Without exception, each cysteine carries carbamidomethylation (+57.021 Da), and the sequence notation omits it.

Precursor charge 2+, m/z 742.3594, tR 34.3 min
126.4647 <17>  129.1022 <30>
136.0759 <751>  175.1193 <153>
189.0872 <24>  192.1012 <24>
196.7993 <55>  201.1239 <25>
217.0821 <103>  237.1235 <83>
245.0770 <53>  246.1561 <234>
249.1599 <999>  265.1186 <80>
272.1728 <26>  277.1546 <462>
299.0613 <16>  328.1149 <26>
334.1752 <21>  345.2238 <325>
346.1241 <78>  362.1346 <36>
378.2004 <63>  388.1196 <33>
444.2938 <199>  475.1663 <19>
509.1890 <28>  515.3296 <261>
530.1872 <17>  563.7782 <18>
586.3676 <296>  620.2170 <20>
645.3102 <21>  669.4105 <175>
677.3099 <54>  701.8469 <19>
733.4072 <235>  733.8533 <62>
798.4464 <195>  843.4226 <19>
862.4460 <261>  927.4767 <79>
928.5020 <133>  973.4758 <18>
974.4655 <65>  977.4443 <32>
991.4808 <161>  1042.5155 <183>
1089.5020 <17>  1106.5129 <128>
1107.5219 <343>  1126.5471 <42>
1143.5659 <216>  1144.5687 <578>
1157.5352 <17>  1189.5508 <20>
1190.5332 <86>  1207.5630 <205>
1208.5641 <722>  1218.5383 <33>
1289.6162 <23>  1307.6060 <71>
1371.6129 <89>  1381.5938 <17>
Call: IYTDEEM[Oxidation]AAVVAR - almost certain
Modifications: oxidation on M7; Theoretical neutral mass: 1482.7024 Da; Explained intensity: 69%; Bond coverage: 11 of 12; Species: Sordaria macrospora
Ion assignments:
ion	m/z
y1 +R	175.1193
y2 +A	246.1561
y3 +V	345.2238
y4 +V	444.2938
y5 +A	515.3296
y6 +A	586.3676
y7 +M[Oxidation]	733.4072
y8 +E	862.4460
y9 +E	991.4808
y10 +D	1106.5129
y11 +T	1207.5630
b2 +IY	277.1546
b3 +T	378.2004
y8-64	798.4464
y9-18	973.4758
y9-17	974.4655
y10-64	1042.5155
y11-64	1143.5659
y11-18	1189.5508
y11-17	1190.5332
y12-17^2	677.3099
a2	249.1599
parent-17^2	733.8533
int TD-28	189.0872
int TD	217.0821
int YT-28	237.1235
int DE	245.0770
int YT	265.1186
int TDE-18	328.1149
int TDE	346.1241
int TDEE	475.1663
int YTDE	509.1890
immonium Y	136.0759

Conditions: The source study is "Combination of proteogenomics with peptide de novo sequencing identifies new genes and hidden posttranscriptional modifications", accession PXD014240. The sample under study is from Sordaria macrospora. Sample conditions: strain: R19027 (wild type); genotype: wild type; genome: PRJNA391581; material: mycelium; time: 7 days; medium: BMM liquid medium; method: trypsin digestion, pH 8. The peptides result from digestion with trypsin.